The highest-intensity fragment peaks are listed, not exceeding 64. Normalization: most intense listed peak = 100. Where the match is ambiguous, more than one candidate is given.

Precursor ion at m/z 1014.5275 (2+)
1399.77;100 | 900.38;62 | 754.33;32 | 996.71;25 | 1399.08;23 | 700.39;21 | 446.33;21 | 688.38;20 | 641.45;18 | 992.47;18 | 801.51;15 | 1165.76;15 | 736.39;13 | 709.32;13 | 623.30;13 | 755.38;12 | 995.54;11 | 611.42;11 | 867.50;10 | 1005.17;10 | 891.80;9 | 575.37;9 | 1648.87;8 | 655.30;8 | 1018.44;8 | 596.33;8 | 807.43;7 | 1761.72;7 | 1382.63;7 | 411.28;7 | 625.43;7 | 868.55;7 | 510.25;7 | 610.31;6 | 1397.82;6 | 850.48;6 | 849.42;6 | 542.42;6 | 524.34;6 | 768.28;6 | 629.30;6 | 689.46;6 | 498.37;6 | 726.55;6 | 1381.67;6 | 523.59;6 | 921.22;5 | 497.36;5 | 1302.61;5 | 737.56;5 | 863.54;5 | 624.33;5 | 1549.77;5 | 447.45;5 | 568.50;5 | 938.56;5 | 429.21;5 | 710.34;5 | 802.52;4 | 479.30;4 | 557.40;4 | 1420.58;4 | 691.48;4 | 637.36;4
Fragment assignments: y4 479.30, y6 736.39, y7 850.48, y9 1018.44, y10 1165.76, y11 1302.61, y12 1399.77, y12²⁺ 700.39, y14²⁺ 807.43, y16²⁺ 900.38, b6 629.30, b7 726.55, b8 863.54, b13 1420.58, b14 1549.77, b15 1648.87, b16 1761.72, y12-H2O 1381.67, y12-NH3 1382.63, b5-H2O 498.37, b6-H2O 611.42, b7-NH3 709.32, b9-H2O 992.47, b7-NH3 M+1 710.34, y6 M+1 737.56
Peptide: LDGETIPHFPANQEVLNK(+6)
Confidence: 0.99
Elemental formula: C84[13C]6H140N24O29
Theoretical neutral mass: 2027.0419 Da
Matched intensity: 49%
Bond coverage: 12 of 17
From protein: Adenylosuccinate synthetase isozyme 2 (Adss2, P46664)

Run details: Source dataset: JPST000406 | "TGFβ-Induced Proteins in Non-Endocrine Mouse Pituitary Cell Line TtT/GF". The sample analysed here came from Mus musculus. Protein cleavage by trypsin. MS/MS acquired on LTQ Orbitrap. Fragments were measured at unit resolution, so match them within 0.5 m/z.